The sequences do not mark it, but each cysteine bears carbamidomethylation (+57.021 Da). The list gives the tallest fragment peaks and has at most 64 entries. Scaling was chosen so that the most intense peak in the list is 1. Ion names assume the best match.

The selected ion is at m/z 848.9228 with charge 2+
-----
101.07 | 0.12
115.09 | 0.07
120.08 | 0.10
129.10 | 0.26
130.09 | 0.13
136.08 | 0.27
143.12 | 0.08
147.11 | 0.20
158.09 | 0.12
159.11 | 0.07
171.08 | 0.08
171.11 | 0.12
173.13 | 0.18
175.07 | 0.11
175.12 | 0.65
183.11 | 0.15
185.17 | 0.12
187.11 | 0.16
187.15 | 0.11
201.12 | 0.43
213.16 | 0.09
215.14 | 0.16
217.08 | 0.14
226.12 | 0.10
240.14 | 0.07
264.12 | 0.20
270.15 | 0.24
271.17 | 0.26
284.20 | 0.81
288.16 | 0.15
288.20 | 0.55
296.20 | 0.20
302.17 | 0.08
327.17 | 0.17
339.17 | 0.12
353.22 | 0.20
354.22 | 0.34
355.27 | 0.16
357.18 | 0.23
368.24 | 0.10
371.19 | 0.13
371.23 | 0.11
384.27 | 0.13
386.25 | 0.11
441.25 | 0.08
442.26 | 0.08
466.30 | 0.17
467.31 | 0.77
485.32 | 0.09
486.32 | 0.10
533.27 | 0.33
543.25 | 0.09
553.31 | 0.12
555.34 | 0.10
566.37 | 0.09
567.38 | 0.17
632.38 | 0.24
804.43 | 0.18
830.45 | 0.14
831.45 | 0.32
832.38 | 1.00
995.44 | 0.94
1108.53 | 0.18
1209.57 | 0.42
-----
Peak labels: 175.12 is y1 +R, 533.27 is y5, 832.38 is y8 +PSD, 995.44 is y9 +Y, 1108.53 is y10 +I, 1209.57 is y11 +T, 201.12 is b2 +VT, 288.16 is b3 +S, 158.09 is y1-NH3, 183.11 is b2-H2O, 270.15 is b3-H2O, 357.18 is b4-H2O, 173.13 is a2, 302.17 is int. SIT, 136.08 is imm. Y
Peptide candidates:
#1 VTSSITIYPSDSSSPR: 99%
Mods: none; Molecular formula: C72H117N19O28; Calculated mass: 1695.8315 Da; Precursor error: -0.3 ppm; Explained intensity: 38%; Backbone bonds with an ion: 8 of 15; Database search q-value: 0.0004; Protein: Leucine zipper protein 1 (LUZP1, Q86V48); Neutral mass: 1695.831 Da; Stretches of unproven order: V1-T2, S4-I5, P9-D11, S12-P15

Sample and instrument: The sample originates from Homo sapiens. The study maps chromatin-bound STAG1 (SA1) interaction partners in HCT116 cells with and without acute auxin-induced RAD21 (cohesin) degradation. SA1 immunoprecipitations from untreated, auxin-treated, control siRNA and SA1 siRNA cells, plus IgG mock pulldowns, were compared by label-free quantification in three biological replicates. Conditions of this sample: strain: HCT116 RAD21-mAID-mClover OsTIR1; material: chromatin-bound protein immunoprecipitate. Protease: trypsin. Instrument | Q Exactive. The software merged each recognised isotope cluster into one peak at charge 1.